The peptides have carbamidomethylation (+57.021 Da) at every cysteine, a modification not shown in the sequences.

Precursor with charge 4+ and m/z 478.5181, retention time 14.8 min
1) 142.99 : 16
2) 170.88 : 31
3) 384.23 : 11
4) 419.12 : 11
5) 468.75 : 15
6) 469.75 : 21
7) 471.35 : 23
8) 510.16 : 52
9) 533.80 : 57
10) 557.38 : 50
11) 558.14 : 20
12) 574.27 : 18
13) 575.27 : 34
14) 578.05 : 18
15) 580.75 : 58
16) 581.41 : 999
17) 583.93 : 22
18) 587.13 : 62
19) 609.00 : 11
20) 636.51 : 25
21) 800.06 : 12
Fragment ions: 587.13 y5; 533.80 y15+++; 581.41 y17+++; 170.88 b2
Candidate: AVAAAGTDDPDKVIAQLKK - 90%
Mods: none
Monoisotopic mass: 1910.0473 Da
Bonds covered: 3 of 18
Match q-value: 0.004
Observed mass: 1910.043 Da
Order not shown by the fragments: A1-V2, A5-I14, A15-K19

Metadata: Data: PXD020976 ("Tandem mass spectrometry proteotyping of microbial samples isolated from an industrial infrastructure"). Protein cleavage by trypsin. MS/MS acquired on LTQ Orbitrap. The fragment scans are low resolution (about ±0.5 m/z).